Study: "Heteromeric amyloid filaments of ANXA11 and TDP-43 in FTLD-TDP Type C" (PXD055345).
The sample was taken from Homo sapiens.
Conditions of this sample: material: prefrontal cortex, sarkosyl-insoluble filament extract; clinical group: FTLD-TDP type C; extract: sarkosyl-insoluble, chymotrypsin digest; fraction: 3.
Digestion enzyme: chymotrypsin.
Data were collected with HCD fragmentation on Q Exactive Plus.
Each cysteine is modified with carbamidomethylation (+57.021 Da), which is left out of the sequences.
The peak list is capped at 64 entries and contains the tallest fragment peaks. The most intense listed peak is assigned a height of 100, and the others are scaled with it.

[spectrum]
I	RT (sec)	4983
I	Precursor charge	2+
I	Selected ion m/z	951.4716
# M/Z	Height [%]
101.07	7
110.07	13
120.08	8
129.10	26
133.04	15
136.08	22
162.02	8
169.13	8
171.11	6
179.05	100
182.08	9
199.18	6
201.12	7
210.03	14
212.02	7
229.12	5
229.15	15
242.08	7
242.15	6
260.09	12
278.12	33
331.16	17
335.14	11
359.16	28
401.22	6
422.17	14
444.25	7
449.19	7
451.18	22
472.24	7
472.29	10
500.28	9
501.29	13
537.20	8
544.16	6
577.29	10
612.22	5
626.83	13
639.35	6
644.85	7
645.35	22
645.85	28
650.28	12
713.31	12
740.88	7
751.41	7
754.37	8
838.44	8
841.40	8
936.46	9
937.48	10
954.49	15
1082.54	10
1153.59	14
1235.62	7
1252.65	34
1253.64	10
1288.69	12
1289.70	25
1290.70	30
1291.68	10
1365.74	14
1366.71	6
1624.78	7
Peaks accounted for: 179.05 is y1, 1252.65 is b12, 278.12 is y2, 359.16 is internal-DSGV, 133.04 is imm(C(cam)), 954.49 is b9, 422.17 is y4, 1153.59 is b11, 1365.74 is b13, 626.83 is b12^2, 650.28 is y6, 260.09 is internal-SDG, 713.31 is b7, 335.14 is y3, 577.29 is b11^2, 1082.54 is b10, 537.20 is y5, 841.40 is b8, 201.12 is b2, 740.88 is b14^2, 242.08 is internal-SDG-18, 101.07 is imm(Q), 1235.62 is b12-17, 171.11 is internal-AV, 242.15 is internal-IQ, 229.12 is internal-ID
Suggested sequence: LSDGPNEKIQAVIDSGVC
Est. probability: 99%
Other possibilities: -
Modifications: only the fixed ones
Elemental formula: C79H132N22O30S
Calculated monoisotopic mass: 1900.9200 Da
Precursor mass error: +4.5 ppm
Intensity explained: 48%
Cleavages seen: 12 of 17
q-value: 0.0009
Organism: Homo sapiens
Peptide ends: one end was not made by the enzyme